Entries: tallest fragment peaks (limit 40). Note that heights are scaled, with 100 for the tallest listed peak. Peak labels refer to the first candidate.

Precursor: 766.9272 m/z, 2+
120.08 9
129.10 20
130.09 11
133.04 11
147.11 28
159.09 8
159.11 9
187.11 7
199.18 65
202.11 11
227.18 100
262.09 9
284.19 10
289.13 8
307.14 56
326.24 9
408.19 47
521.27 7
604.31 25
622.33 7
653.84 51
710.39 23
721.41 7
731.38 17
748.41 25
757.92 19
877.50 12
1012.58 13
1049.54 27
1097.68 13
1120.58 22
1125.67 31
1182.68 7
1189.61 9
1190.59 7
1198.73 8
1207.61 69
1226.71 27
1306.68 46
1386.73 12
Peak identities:
b2: 227.18
y11: 1207.61
a2: 199.18
y2: 307.14
y12++: 653.84
y3: 408.19
y12: 1306.68
b11: 1125.67
y1: 147.11
y9: 1049.54
b12: 1226.71
y11++: 604.31
y13++: 710.39
y10: 1120.58
y1-H2O: 129.10
prec-H2O++: 757.92
b10: 1012.58
y7: 877.50
b13: 1386.73
y1-NH3: 130.09
immonium C(cam): 133.04
b3: 326.24
internal VS-CO: 159.11
internal TC[Carbamidomethyl]: 262.09
y2-H2O: 289.13
y5: 622.33
internal VS: 187.11
y11-NH3: 1190.59
y4: 521.27
What it could be:
1. LLVSAGDRVTITC[Carbamidomethyl]K, 0.99
PTMs: carbamidomethylation on C13; Precursor mass error: +0.4 ppm; Share of listed intensity explained: 86%; Backbone bonds with an ion: 11 of 13; Neutral mass: 1531.840 Da

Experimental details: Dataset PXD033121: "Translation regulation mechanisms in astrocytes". This sample is of Mus musculus origin. The proteins were cleaved with trypsin. These are HCD spectra acquired on Q Exactive HF.